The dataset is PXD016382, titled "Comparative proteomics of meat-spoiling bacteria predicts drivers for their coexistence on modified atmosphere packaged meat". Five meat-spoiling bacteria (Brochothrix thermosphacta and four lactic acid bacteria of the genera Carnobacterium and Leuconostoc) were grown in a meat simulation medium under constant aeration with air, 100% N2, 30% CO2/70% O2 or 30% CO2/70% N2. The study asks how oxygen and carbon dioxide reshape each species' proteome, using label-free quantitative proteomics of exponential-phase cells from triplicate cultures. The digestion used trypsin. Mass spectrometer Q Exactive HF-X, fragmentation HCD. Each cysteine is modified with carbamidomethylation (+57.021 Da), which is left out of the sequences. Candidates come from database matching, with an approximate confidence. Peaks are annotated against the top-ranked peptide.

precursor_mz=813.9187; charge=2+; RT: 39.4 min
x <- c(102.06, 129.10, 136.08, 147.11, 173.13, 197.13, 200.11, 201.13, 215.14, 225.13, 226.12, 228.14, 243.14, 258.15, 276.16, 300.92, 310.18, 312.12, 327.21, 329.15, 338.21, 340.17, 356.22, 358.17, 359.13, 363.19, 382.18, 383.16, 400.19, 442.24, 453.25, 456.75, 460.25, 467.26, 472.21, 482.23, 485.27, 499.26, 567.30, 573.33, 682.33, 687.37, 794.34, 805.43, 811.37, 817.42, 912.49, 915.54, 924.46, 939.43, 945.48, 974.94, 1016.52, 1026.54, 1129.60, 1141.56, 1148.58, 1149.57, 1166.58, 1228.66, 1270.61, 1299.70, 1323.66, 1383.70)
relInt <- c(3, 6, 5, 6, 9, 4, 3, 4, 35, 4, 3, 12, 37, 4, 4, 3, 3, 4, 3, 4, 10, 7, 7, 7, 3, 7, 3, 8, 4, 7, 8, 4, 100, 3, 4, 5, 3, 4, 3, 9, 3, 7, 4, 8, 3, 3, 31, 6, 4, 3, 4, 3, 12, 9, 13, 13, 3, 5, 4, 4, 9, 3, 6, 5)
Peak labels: a1 (102.06), y1-H2O (129.10), y1 (147.11), a2 (215.14), b2-H2O (225.13), internal PQ (226.12), internal NI (228.14), b2 (243.14), y2-H2O (258.15), y2 (276.16), b3-H2O (338.21), internal NPQ (340.17), b3 (356.22), internal LED (358.17), internal EDN (359.13), y3 (363.19), y4-H2O (442.24), internal PQNI (453.25), y8++ (456.75), y4 (460.25), b4-H2O (467.26), internal LEDN (472.21), b4 (485.27), y5 (573.33), y6 (687.37), y8 (912.49), y9 (1026.54), y10 (1141.56), b10-H2O (1148.58), b10-H2O isotope (1149.57), b10 (1166.58), y11 (1270.61), y12 (1383.70)
Assignment: EILEDNPQNIPSEK as its M+1 isotope (90%)
Mods: none
Chemical formula: C69H112N18O27
Backbone bonds with an ion: 11 of 13
Order taken from the database: E1-I2, P7-Q8